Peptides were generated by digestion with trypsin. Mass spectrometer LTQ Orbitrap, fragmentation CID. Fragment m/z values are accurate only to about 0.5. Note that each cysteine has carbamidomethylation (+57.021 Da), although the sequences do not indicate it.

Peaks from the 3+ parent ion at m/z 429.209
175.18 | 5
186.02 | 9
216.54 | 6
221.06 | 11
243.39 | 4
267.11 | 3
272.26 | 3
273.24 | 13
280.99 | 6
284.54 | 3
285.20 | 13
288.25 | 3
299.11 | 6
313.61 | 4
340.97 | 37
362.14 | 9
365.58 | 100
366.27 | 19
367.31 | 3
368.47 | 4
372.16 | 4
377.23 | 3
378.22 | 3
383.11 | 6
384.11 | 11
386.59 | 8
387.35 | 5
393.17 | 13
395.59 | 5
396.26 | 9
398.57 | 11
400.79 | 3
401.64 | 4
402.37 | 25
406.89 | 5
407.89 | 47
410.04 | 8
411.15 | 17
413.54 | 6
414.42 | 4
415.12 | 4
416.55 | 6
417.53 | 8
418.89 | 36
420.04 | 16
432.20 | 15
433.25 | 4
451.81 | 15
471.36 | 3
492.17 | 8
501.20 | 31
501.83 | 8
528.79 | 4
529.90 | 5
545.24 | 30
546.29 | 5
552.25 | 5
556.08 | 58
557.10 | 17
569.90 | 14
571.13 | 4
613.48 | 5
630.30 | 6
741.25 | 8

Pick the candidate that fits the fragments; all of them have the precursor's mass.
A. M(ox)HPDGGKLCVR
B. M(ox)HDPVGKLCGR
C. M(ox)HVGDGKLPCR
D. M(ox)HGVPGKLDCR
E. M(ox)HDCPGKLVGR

C. b and y ions that find a matching peak: 7 for A, 7 for B, 15 for C, 8 for D and 6 for E.

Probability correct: 0.99
Assignments:
ion	m/z
y1	175.18
b4^2+	221.06
y4^2+	273.24
b2	285.20
b7-18^2+	362.14
y6^2+	365.58
b3	384.11
b8-18^2+	418.89
y3	432.20
y3 iso1	433.25
y8^2+	451.81
y9-18^2+	492.17
y9^2+	501.20
y4	545.24
y4 iso1	546.29
b5 or b10^2+	556.08
y10^2+	569.90
b7	741.25